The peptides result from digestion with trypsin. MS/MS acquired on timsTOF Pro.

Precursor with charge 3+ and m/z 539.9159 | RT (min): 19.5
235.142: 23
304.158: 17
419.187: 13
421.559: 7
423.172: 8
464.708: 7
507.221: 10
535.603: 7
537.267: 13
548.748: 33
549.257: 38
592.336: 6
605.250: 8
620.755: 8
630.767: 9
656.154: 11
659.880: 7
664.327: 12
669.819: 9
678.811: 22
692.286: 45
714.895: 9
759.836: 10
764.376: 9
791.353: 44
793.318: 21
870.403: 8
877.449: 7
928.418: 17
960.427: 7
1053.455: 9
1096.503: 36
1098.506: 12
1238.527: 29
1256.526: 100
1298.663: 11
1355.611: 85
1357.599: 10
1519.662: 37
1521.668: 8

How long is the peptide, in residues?
It has 14 residues.

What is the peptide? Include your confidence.
1. VYVC[+57.0215]PAHVSADDER: 0.99

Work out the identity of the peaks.
a2 at 235.142, y2 at 304.158, y3 at 419.187, internal YVC[+57.0215] at 423.172, y8++ at 464.708, y10++ at 548.748, y5 at 605.250, y6 at 692.286, y13++ at 759.836, y7 at 791.353, y8 at 928.418, y10 at 1096.503, y11-H2O at 1238.527, y11 at 1256.526, y12 at 1355.611

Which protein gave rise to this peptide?
Cystathionine beta-synthase (SAMN05444388_105302, A0A1M7BDV7), residues 117 to 130; it is shared, with other genes numbering 1.